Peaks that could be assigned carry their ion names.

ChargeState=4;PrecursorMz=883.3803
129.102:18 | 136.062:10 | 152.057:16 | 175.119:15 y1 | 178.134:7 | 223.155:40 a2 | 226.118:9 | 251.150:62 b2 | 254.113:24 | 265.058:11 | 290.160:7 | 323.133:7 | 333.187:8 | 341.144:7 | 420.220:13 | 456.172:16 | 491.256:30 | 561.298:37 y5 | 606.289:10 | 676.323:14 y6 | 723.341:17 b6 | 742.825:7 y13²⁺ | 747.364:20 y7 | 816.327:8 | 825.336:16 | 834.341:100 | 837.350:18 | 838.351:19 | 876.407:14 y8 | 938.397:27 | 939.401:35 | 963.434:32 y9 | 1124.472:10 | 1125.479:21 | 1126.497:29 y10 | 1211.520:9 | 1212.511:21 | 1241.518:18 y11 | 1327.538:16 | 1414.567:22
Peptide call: HLTQQDTRPAEQS(ph)LDMDDKDYSEADGLSER [low] / HLTQQDT(ph)RPAEQSLDMDDKDYSEADGLSER [very low]
Measured neutral mass: 3529.492 Da

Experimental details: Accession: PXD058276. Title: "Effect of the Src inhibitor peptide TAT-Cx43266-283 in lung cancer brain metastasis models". This sample is of Mus musculus origin. Lysis in 8 M urea/HEPES with phosphatase inhibitors, reduction with DTT, alkylation with iodoacetamide, immobilized trypsin digestion, AssayMAP Bravo desalting and TiO2 phosphopeptide enrichment; LC-MS/MS on a Q Exactive. Sample conditions: extract: phosphopeptides (titanium dioxide enrichment). Cleavage enzyme: trypsin. Instrument of acquisition: Q Exactive.